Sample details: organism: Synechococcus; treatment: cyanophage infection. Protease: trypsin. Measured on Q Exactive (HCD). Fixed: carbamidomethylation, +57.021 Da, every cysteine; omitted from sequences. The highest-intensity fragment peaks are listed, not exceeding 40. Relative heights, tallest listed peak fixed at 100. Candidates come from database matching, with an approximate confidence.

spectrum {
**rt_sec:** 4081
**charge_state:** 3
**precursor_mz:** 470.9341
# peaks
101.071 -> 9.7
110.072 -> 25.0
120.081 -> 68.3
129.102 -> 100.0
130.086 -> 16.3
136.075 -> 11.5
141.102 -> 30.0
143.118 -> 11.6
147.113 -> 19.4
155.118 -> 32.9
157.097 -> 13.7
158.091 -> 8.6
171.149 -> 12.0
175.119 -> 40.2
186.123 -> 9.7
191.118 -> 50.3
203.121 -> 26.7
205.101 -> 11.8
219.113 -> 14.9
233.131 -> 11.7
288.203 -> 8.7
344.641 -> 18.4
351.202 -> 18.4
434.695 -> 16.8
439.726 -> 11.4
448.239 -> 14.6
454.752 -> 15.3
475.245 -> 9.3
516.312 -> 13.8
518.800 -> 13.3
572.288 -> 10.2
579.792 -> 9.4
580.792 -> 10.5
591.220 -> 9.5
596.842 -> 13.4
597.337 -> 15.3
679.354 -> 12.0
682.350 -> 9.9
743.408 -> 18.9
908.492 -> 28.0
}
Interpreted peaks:
mz,ion
147.113,y1
516.312,y6
908.492,y10
454.752,y10++
518.800,y11++
596.842,y13++
219.113,b2
351.202,b7++
448.239,b9++
129.102,y1-H2O
130.086,y1-NH3
439.726,b9-NH3++
475.245,b10-NH3++
191.118,a2
157.097,internal-GV
110.072,immonium H
120.081,immonium F
Shortlist: {"AFGVKPTGHAGLGAK": "90%"}
Modifications: none
Formula: C64H103N19O17
Calculated monoisotopic mass: 1409.7779 Da
Residues whose order the peaks leave open: A1-F2, G3-V4, P6-T7, G8-H9, A10-A14